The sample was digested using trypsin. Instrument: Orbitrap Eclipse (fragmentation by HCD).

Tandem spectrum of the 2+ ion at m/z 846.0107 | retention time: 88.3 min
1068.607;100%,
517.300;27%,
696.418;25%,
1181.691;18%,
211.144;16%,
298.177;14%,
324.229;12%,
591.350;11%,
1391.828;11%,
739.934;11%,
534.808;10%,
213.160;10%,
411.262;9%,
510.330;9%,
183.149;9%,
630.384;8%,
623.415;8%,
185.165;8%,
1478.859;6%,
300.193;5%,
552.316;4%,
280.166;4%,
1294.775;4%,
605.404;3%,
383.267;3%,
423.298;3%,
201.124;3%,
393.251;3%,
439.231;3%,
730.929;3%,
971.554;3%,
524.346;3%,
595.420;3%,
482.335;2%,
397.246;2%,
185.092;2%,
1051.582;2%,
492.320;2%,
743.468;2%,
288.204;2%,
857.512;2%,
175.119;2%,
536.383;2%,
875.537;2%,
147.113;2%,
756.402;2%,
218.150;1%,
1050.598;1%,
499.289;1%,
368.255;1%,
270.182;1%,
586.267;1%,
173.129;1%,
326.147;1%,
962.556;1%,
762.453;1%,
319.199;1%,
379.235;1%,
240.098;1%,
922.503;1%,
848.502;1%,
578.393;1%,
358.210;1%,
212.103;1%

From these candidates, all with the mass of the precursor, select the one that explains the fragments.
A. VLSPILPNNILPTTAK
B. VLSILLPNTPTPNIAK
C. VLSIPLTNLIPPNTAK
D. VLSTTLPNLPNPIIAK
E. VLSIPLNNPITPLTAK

Selected: A, VLSPILPNNILPTTAK. Totals of matched b and y ions: 22 for A, 8 for B, 15 for C, 8 for D and 17 for E.

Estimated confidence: very strong, 99%
Marked peaks: 147.113 = y1, 183.149 = internal PI-CO, 185.092 = internal SP, 185.165 = a2, 201.124 = y2-NH3, 211.144 = internal PI, 212.103 = internal PN, 213.160 = b2, 218.150 = y2, 280.166 = internal LSP-H2O, 298.177 = internal LSP, 300.193 = b3, 319.199 = y3, 324.229 = internal PIL, 326.147 = internal PNN, 379.235 = b4-H2O, 397.246 = b4, 411.262 = internal LSPI, 439.231 = internal LPNN, 482.335 = a5, 492.320 = b5-H2O, 499.289 = y5-H2O, 510.330 = b5, 517.300 = y5, 534.808 = y10²⁺, 552.316 = internal PNNIL, 591.350 = y11²⁺, 595.420 = a6, 605.404 = b6-H2O, 623.415 = b6, 630.384 = y6, 696.418 = y13²⁺, 730.929 = y14-H2O²⁺, 739.934 = y14²⁺, 743.468 = y7, 857.512 = y8, 971.554 = y9, 1050.598 = y10-H2O, 1051.582 = y10-NH3, 1068.607 = y10, 1181.691 = y11, 1294.775 = y12, 1391.828 = y13, 1478.859 = y14